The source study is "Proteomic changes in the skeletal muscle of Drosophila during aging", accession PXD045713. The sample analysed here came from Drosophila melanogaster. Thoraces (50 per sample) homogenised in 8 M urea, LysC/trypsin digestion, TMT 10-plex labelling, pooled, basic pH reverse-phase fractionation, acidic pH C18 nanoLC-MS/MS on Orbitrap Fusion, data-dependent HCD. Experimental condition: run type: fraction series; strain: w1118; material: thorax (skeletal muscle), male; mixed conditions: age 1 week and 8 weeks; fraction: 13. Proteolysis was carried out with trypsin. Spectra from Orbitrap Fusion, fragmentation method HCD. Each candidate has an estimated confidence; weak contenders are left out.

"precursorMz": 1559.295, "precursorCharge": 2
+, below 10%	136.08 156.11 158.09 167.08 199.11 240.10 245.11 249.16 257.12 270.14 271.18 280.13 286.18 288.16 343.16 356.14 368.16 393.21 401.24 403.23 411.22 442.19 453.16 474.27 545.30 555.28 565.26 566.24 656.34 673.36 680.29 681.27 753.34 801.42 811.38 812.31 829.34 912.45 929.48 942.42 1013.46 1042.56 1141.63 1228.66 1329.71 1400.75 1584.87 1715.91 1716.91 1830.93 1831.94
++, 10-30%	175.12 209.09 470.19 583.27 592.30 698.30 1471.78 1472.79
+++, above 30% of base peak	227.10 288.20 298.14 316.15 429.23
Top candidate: [Acetyl]-TTALYLPEENIDMIAATSVLQQQAADIR - 0.99
Mods: acetylation on the N-terminus; Chemical formula: C135H221N35O47S; Explained intensity: 87%; Order not fixed by the main ion series: T1-T2, L6-I11
Interpreted peaks: 136.08 (imm. Y), 158.09 (y1-NH3), 175.12 (y1), 227.10 (b2-H2O), 245.11 (b2), 257.12 (int(QQ)), 271.18 (y2-NH3), 286.18 (int(TAL)), 288.16 (a3), 288.20 (y2), 298.14 (b3-H2O), 316.15 (b3), 343.16 (int(NID)), 356.14 (int(PEE)), 401.24 (a4), 403.23 (y3), 411.22 (b4-H2O), 429.23 (b4), 470.19 (int(PEEN)), 474.27 (y4), 545.30 (y5), 583.27 (int(PEENI)), 592.30 (b5), 656.34 (y6-NH3), 673.36 (y6), 698.30 (int(PEENID)), 801.42 (y7), 912.45 (y8-NH3), 929.48 (y8), 1042.56 (y9), 1141.63 (y10), 1228.66 (y11), 1329.71 (y12), 1400.75 (y13), 1471.78 (y14), 1472.79 (y14 isotope), 1584.87 (y15), 1715.91 (y16), 1716.91 (y16 isotope), 1830.93 (y17), 1831.94 (y17 isotope)